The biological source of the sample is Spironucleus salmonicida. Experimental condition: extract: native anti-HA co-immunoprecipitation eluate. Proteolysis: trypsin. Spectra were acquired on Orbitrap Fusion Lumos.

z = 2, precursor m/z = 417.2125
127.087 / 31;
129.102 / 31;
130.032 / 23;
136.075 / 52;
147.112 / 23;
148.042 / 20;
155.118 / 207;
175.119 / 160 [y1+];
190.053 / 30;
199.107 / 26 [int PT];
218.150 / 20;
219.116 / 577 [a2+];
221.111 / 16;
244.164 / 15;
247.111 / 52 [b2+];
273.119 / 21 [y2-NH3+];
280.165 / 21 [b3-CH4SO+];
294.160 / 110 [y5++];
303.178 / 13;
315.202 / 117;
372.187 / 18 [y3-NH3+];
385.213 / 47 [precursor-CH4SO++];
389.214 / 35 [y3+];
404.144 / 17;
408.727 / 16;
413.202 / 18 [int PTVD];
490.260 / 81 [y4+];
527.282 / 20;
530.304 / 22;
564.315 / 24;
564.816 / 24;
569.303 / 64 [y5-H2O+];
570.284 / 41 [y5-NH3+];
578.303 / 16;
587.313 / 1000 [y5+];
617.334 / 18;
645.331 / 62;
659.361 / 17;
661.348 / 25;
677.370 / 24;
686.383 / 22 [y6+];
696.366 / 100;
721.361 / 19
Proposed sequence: M[Oxidation]VPTVDR (99%)
Mods: oxidation on M1 | Bonds covered: 5 of 6 | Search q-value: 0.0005 | Source protein: Elongation factor 2 (SS50377_15477, V6LIQ4) | Protein positions: 380-386 | Organism: Spironucleus salmonicida | Precursor neutral mass: 832.410 Da | Order taken from the database: V5-D6